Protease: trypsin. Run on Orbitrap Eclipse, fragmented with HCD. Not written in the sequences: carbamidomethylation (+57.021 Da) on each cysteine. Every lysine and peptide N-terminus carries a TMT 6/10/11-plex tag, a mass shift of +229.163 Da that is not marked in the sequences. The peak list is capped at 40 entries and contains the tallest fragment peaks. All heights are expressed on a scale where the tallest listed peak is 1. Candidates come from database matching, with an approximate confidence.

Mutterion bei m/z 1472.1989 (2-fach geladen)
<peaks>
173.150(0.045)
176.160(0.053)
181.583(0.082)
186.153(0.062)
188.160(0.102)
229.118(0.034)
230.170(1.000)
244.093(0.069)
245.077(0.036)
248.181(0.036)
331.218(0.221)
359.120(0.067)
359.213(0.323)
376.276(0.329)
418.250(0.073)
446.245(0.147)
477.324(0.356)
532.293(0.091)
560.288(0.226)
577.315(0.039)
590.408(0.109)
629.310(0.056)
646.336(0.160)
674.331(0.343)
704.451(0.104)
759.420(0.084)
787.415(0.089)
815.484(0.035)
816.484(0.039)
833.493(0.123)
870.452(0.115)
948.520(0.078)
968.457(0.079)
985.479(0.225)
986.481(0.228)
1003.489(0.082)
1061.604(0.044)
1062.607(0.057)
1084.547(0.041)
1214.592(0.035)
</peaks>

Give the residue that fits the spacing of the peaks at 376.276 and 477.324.
The residue mass of threonine (T) is 101.048, which matches the gap of 101.048.

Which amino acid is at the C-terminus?
Lysine, i.e. K.

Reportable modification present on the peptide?
Yes, as follows: phosphorylation on T6.

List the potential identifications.
* ESNNLT[Phospho]DVENDNEVIDENITK, probability 0.99

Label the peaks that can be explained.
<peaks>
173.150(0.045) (?)
176.160(0.053) (?)
181.583(0.082) (?)
186.153(0.062) (?)
188.160(0.102) (?)
229.118(0.034) (internal VE)
230.170(1.000) (tag ion)
244.093(0.069) (internal EN)
245.077(0.036) (internal DE)
248.181(0.036) (?)
331.218(0.221) (a1)
359.120(0.067) (internal END)
359.213(0.323) (b1)
376.276(0.329) (y1)
418.250(0.073) (a2)
446.245(0.147) (b2)
477.324(0.356) (y2)
532.293(0.091) (a3)
560.288(0.226) (b3)
577.315(0.039) (?)
590.408(0.109) (y3)
629.310(0.056) (?)
646.336(0.160) (a4)
674.331(0.343) (b4)
704.451(0.104) (y4)
759.420(0.084) (a5)
787.415(0.089) (b5)
815.484(0.035) (y5-H2O)
816.484(0.039) (?)
833.493(0.123) (y5)
870.452(0.115) (b6-H3PO4)
948.520(0.078) (y6)
968.457(0.079) (?)
985.479(0.225) (b7-H3PO4)
986.481(0.228) (b7-H3PO4 isotope)
1003.489(0.082) (?)
1061.604(0.044) (y7)
1062.607(0.057) (y7 isotope)
1084.547(0.041) (b8-H3PO4)
1214.592(0.035) (?)
</peaks>

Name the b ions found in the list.
b1, b2, b3, b4 and b5.

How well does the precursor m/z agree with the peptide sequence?
The calculated m/z comes out at 1472.1973, for an error of +1.1 ppm.